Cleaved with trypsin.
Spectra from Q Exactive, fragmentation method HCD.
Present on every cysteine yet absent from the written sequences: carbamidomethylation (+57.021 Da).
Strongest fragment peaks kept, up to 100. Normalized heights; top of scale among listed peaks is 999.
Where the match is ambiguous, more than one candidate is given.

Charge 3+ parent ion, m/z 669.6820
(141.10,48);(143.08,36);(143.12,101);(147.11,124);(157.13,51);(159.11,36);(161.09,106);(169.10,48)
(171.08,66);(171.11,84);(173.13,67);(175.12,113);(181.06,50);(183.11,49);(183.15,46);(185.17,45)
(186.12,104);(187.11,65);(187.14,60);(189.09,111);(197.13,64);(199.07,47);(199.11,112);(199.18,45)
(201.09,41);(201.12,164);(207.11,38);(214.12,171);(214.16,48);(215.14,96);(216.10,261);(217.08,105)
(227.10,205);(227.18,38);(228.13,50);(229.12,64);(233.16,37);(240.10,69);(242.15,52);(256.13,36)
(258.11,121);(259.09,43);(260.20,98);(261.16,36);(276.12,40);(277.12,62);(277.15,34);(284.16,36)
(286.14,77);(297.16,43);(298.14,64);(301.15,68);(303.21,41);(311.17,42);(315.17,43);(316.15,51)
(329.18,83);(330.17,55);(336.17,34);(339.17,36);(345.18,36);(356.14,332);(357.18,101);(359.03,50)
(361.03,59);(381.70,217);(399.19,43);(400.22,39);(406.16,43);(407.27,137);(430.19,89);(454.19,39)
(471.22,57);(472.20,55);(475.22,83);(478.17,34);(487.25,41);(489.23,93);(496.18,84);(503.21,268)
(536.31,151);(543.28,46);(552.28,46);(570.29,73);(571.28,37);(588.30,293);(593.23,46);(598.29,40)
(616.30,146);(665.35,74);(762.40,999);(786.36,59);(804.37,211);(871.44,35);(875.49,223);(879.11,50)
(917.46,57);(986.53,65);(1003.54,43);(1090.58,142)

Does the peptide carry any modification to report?
No, none to report.

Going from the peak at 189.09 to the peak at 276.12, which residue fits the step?
Taking the difference yields 87.03, in agreement with serine (S), residue mass 87.03.

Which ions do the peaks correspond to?
  147.11 y1
  159.11 SV-CO internal
  161.09 a2
  169.10 SV-H2O internal
  171.08 b2-H2O
  173.13 VT-CO internal
  183.11 VT-H2O internal
  186.12 VN-CO internal
  187.11 SV internal
  189.09 b2
  199.07 TD-H2O internal
  199.11 PE-CO internal
  201.12 VT internal
  214.12 VN internal
  214.16 QL-CO internal
  216.10 SQ internal
  217.08 TD internal
  227.10 PE internal
  229.12 DI internal
  233.16 FL-CO internal
  242.15 QL internal
  258.11 b3-H2O
  259.09 EE internal
  260.20 y2
  261.16 FL internal
  276.12 b3
  277.12 EF internal
  297.16 NVT-H2O internal
  298.14 VTD-H2O internal
  301.15 SVN internal
  311.17 ISQ-H2O internal
  315.17 NVT internal
  316.15 VTD internal
  329.18 ISQ internal
  330.17 TDI internal
  356.14 PEE internal
  357.18 b4-H2O
  381.70 y6 2+
  400.22 SVNV internal
  406.16 EEF internal
  407.27 y3
  430.19 NVTD internal
  471.22 b5-H2O
  472.20 b5-NH3
  489.23 b5
  503.21 PEEF internal
  536.31 y4
  570.29 b6-H2O
  571.28 b6-NH3
  588.30 b6
  616.30 PEEFL internal
  665.35 y5
  762.40 y6
  786.36 b8-H2O
  804.37 b8
  875.49 y7
  917.46 b9
  986.53 y8-NH3
  1003.54 y8
  1090.58 y9

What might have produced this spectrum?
{"TSSVNVTDISQLPEEFLK": 0.99}

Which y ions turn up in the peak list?
y1, y2, y3, y4, y5, y6, y7, y8 and y9.

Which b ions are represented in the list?
b2, b3, b5, b6, b8 and b9.

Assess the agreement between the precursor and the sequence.
The error is +1.7 ppm, given a calculated m/z of 669.6809.